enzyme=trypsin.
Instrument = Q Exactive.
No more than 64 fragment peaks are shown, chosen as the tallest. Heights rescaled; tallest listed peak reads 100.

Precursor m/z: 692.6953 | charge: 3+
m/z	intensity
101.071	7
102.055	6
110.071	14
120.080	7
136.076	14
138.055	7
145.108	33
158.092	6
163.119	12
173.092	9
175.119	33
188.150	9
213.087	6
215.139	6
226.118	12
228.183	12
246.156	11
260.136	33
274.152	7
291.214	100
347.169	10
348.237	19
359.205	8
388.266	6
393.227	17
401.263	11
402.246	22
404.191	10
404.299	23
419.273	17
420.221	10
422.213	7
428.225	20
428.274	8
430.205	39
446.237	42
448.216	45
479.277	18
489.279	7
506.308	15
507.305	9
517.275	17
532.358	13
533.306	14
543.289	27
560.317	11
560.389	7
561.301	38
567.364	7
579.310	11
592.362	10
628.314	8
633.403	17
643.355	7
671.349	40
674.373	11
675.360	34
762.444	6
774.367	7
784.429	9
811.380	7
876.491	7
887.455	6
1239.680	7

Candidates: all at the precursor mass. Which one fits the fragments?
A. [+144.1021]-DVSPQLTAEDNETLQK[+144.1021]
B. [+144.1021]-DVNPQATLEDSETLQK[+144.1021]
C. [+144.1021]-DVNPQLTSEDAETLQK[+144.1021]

A: [+144.1021]-DVSPQLTAEDNETLQK[+144.1021]. Counting the matched b and y ions gives 12 for A, 7 for B and 7 for C.

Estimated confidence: 99%
Annotated peaks: 291.214 y1; 419.273 y2; 532.358 y3; 633.403 y4; 762.444 y5; 876.491 y6; 260.136 b1; 359.205 b2; 446.237 b3; 543.289 b4; 671.349 b5; 784.429 b6; 401.263 y2-H2O; 402.246 y2-NH3; 428.225 b3-H2O; 643.355 a5; 101.071 Imm-Q; 102.055 Imm-E; 145.108 intact tag